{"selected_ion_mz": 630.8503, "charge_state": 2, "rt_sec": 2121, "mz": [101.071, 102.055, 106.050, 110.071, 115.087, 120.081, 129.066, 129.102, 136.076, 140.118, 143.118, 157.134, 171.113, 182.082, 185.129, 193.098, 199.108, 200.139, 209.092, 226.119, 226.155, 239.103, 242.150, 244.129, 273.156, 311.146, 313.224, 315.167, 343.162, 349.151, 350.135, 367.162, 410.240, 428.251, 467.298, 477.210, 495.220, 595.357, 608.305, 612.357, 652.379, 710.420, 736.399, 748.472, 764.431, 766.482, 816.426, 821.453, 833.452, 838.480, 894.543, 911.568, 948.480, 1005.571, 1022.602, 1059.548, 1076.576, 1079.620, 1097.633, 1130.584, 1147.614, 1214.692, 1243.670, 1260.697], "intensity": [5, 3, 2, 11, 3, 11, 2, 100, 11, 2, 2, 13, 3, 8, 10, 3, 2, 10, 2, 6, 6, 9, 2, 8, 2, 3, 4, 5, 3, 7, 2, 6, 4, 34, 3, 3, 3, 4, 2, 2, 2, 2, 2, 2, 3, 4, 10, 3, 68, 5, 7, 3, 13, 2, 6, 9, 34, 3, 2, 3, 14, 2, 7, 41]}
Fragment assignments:
* 101.071 = immonium Q
* 136.076 = immonium Y
* 157.134 = a2
* 182.082 = y1
* 185.129 = b2
* 200.139 = internal AK
* 226.155 = internal PK
* 239.103 = y2
* 242.150 = internal LQ
* 244.129 = internal KD
* 313.224 = b3
* 315.167 = internal AKD
* 349.151 = y3-H2O
* 350.135 = y3-NH3
* 367.162 = y3
* 410.240 = b4-H2O
* 428.251 = b4
* 467.298 = internal PKLQ
* 477.210 = y4-H2O
* 495.220 = y4
* 595.357 = internal PKLQQ
* 608.305 = y5
* 652.379 = internal PKLQQG
* 736.399 = y6
* 748.472 = b7-H2O
* 766.482 = b7
* 816.426 = y7-NH3
* 833.452 = y7
* 894.543 = b8
* 948.480 = y8
* 1005.571 = b9-NH3
* 1022.602 = b9
* 1059.548 = y9-NH3
* 1076.576 = y9
* 1079.620 = b10
* 1130.584 = y10-NH3
* 1147.614 = y10
* 1260.697 = precursor
Match: LAKDPKLQQGY
P(correct): 99%
Modifications: none
Monoisotopic mass: 1259.6874 Da
Mass error: -1.1 ppm
Explained intensity: 67%
Backbone bonds with an ion: 10 of 10
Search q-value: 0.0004
Protein match: Palmitoyl-protein thioesterase 1 (PPT1, P50897)
Residues: 99-109
Species: Homo sapiens
Observed mass: 1259.686 Da
Order taken from the database: none

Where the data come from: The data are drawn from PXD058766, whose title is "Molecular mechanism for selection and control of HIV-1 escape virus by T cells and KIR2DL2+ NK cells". Organisms in this study: Homo sapiens and Human immunodeficiency virus 1. Sample details: strain: CD4.221-C*12:02; material: B lymphoblastoid cells; treatment: HIV-1 NL4-3 PolV472A infection; genotype: virus Pol V472A mutant; time: 3 days post infection; extract: HLA class I peptides (W6/32 immunoprecipitation); fraction: even fraction pool. Proteolytic digestion was not part of the sample preparation. Recorded on Q Exactive HF.